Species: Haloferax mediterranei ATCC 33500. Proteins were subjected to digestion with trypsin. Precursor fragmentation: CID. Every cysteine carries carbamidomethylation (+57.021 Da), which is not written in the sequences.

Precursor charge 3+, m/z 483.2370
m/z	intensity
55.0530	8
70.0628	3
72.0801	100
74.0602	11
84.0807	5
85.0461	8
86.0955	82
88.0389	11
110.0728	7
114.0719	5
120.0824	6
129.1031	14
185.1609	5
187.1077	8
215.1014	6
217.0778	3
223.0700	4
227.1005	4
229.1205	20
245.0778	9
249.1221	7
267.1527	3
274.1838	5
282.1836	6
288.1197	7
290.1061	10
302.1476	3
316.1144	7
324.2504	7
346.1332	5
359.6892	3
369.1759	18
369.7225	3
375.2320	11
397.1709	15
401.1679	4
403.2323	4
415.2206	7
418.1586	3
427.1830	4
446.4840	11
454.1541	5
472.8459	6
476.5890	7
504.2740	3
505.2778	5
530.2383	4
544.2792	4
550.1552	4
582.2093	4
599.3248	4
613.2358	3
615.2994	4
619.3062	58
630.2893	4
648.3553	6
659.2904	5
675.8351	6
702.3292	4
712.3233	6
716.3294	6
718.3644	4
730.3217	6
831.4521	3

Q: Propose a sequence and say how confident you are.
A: EADVSDLVDETVR (high)

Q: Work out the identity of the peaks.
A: 274.1838 [y2], 375.2320 [y3], 504.2740 [y4], 619.3062 [y5], 718.3644 [y6], 359.6892 [y6 2+], 831.4521 [y7], 316.1144 [b3], 730.3217 [b7], 615.2994 [y11-H2O 2+], 397.1709 [b4-H2O], 712.3233 [b7-H2O], 288.1197 [a3], 702.3292 [a7], 187.1077 [internal VS], 215.1014 [internal DV], 245.0778 [internal DE], 72.0801 [immonium V], 74.0602 [immonium T], 86.0955 [immonium L/I], 88.0389 [immonium D]

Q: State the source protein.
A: 3-oxoacyl-ACP reductase (fabG3, I3R4S0), residues 67 to 79.